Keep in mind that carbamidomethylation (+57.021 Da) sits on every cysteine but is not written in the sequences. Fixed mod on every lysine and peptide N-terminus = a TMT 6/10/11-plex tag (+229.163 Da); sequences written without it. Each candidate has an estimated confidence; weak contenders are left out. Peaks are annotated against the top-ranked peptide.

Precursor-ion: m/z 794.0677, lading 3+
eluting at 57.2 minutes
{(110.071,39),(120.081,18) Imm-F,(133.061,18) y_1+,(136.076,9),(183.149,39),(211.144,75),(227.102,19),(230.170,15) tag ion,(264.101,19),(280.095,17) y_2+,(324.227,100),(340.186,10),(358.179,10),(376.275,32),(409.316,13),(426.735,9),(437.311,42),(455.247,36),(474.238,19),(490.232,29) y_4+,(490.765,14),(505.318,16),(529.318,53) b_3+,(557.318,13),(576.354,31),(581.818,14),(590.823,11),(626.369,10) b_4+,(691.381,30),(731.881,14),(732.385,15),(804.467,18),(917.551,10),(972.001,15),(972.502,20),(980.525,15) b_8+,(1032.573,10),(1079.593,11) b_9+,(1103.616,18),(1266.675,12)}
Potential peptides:
1) AIDPPEGAVTFGEMFVPLM(ox)N | 0.50
2) AIDPPEGAVTFGEM(ox)FVPLMN | 0.40
The doubt is over which residue is modified.
Protein: Formate dehydrogenase-N subunit alpha (fdnG, A0ABX6NIA5)
Location: 629-648
Observed mass: 2379.181 Da

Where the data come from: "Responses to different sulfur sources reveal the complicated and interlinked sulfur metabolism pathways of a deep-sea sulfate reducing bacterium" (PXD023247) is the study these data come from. The origin of the sample is Oceanidesulfovibrio marinus. Enzyme: trypsin. Instrument: Q Exactive Plus, HCD.